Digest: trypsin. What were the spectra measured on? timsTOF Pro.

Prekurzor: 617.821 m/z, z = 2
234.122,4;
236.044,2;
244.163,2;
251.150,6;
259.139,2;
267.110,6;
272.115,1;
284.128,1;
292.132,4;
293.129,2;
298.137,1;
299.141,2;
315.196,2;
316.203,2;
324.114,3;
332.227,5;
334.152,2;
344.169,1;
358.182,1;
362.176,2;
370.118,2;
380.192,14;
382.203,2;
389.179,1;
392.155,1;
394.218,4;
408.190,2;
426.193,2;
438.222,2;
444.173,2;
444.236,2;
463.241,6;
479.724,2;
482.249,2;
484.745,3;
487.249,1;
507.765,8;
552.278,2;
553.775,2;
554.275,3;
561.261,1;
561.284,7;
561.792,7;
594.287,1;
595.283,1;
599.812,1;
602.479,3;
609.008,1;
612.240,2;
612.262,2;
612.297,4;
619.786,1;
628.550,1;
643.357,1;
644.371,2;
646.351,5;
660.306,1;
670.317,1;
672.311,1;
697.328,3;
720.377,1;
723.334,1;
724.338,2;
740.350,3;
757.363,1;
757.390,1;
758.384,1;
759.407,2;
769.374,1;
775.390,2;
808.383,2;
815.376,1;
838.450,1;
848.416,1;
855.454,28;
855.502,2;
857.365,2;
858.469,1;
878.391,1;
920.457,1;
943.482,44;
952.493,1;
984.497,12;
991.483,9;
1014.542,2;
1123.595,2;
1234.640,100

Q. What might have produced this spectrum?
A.
* LHEPDKAEAPK, probability 99%

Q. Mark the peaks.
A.
y2 244.163
b2 251.150
internal EAP 298.137
b3-H2O 362.176
b3 380.192
y10-H2O²⁺ 552.278
y10²⁺ 561.284
internal PDKAEA 612.297
y8 855.454
b8 920.457
y9 984.497
b9 991.483
prec 1234.640

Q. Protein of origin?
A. 3-methylmercaptopropionyl-CoA ligase (CCNA_00970, A0A0H3C895), residues 706 to 716.